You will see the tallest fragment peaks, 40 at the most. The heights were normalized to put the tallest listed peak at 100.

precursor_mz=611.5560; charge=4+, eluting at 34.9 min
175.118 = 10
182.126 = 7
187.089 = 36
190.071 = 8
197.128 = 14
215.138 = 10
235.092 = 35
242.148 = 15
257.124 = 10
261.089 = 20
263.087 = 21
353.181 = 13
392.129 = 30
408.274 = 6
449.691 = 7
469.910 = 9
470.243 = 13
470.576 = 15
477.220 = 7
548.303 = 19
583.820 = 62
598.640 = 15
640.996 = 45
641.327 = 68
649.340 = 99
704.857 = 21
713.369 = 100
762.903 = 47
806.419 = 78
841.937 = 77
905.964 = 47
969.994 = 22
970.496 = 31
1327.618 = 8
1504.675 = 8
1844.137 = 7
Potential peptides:
#1 MMEIQQASVQMAGHSRLEQIR, 99%
Elemental formula: C100H171N33O32S3 | Calculated monoisotopic mass: 2442.1930 Da | Mass error: +0.8 ppm | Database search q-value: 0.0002 | Protein match: 35 kDa protein (MSMEG_2695, A0QVU2) | Residues: 215-235 | Protein's organism: Mycolicibacterium smegmatis
Ions assigned:
175.118 = 10 = y1
182.126 = 7 = unknown
187.089 = 36 = unknown
190.071 = 8 = unknown
197.128 = 14 = unknown
215.138 = 10 = unknown
235.092 = 35 = a2
242.148 = 15 = int(IQ)
257.124 = 10 = int(QQ)
261.089 = 20 = int(ME)
263.087 = 21 = b2
353.181 = 13 = unknown
392.129 = 30 = b3
408.274 = 6 = unknown
449.691 = 7 = unknown
469.910 = 9 = unknown
470.243 = 13 = unknown
470.576 = 15 = unknown
477.220 = 7 = unknown
548.303 = 19 = y9++
583.820 = 62 = y10++
598.640 = 15 = unknown
640.996 = 45 = unknown
641.327 = 68 = unknown
649.340 = 99 = y11++
704.857 = 21 = y12-NH3++
713.369 = 100 = y12++
762.903 = 47 = y13++
806.419 = 78 = y14++
841.937 = 77 = y15++
905.964 = 47 = y16++
969.994 = 22 = y17++
970.496 = 31 = y17++ 13C
1327.618 = 8 = unknown
1504.675 = 8 = unknown
1844.137 = 7 = unknown

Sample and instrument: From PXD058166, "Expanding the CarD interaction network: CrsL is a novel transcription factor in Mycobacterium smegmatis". Biological source: Mycolicibacterium smegmatis. Sample details: material: cells; genotype: wild type (untagged); time: stationary phase (24 h); medium: Middlebrook 7H9 with 0.2% glycerol and 0.05% Tween 80; extract: anti-FLAG immunoprecipitation eluate. Digestion was done with trypsin. How were the spectra acquired? On Orbitrap Fusion Lumos, using HCD.